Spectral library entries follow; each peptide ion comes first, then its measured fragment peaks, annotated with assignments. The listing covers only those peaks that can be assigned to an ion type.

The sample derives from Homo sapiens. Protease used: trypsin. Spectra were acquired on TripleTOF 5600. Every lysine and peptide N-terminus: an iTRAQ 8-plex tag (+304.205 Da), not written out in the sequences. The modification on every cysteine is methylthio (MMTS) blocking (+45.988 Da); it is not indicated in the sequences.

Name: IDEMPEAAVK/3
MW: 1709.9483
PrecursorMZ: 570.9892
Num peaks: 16
104.0547 8 immonium M
298.1404 26 internal PEA
305.2127 16 intact tag
369.1744 8 internal PEAA
390.3041 5 a(1)
418.2929 23 b(1)
451.3168 100 y(1)
533.3229 58 b(2)
550.3795 50 y(2)
621.4231 20 y(3)
634.3658 10 a(3)
662.3638 88 b(3)
692.4617 17 y(4)
793.4017 95 b(4)
918.5583 7 y(6)
1019.4893 18 b(6)
How sure: high

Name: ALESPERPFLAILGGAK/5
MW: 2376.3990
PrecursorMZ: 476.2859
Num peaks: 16
171.1132 12 internal LG
305.2118 15 intact tag
348.2503 7 a(1)
375.2481 10 y(5)++
376.2481 100 b(1)
451.3159 96 y(1)
461.3421 6 a(2)
489.3363 24 b(2)
522.3548 17 y(2)
579.3779 15 y(3)
618.3726 18 b(3)
636.3986 42 y(4)
814.9698 9 b(12)++
1331.7272 11 b(9)
1444.8063 11 b(10)
1515.8406 31 b(11)
How sure: high

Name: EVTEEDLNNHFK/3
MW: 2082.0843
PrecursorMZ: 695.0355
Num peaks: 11
110.0724 100 immonium H
285.1348 14 internal HF
406.2597 17 a(1)
434.2512 96 b(1)
451.3221 45 y(1)
533.3235 48 b(2)
538.8146 17 y(6)++
598.3893 55 y(2)
735.4474 17 y(3)
763.4008 17 b(4)
1007.4762 31 b(6)
How sure: high